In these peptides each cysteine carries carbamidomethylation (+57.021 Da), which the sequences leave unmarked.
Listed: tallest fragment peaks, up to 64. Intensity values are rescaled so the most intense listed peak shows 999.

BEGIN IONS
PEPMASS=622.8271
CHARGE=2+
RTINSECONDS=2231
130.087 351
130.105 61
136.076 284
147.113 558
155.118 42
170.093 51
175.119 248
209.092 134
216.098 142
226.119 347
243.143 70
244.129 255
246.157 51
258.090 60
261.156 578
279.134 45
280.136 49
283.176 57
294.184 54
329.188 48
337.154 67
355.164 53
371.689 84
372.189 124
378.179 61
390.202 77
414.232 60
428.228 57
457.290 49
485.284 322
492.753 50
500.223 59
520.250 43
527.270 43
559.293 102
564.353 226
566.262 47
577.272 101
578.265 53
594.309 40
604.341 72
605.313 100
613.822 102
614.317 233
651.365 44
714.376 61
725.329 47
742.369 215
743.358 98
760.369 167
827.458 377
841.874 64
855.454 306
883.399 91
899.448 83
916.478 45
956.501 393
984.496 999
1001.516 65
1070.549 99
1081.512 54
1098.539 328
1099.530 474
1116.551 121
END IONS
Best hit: GGTLRPCLENK, probability 99%
Modified residues: only the fixed ones
Calculated mass: 1243.6343 Da
Share of listed intensity explained: 64%
Protein: Carboxylic ester hydrolase (A0A8R2DQS8)
Organism: Bombyx mori
Observed mass: 1243.640 Da
Order not fixed by the main ion series: G2-T3, P6-C7
Fragment assignments: y1-17 (130.087) | y1 (147.113) | b3 (216.098) | b5^2+ (243.143) | y2-17 (244.129) | int(PC) (258.090) | y2 (261.156) | b7^2+ (371.689) | y3-18 (372.189) | y3 (390.202) | b8^2+ (428.228) | a5 (457.290) | b5 (485.284) | b9^2+ (492.753) | y10^2+ (594.309) | parent-18^2+ (613.822) | parent-17^2+ (614.317) | a7 (714.376) | b7 (742.369) | y6 (760.369) | a8 (827.458) | b8 (855.454) | y7-17 (899.448) | y7 (916.478) | a9 (956.501) | b9 (984.496) | a10 (1070.549) | b10-17 (1081.512) | b10 (1098.539)

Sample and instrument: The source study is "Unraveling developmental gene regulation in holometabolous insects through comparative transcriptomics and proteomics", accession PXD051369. The sample comes from Bombyx mori. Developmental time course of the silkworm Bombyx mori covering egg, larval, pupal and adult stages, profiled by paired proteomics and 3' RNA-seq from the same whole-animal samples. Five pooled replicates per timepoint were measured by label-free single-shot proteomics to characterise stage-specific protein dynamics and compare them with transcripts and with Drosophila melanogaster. Conditions of this sample: material: whole animal; time: pupa, day 3 post-pupation; stage: pupa. Proteolysis was carried out with trypsin. The fragmentation method was HCD, and the measurements were made on Orbitrap Exploris 480.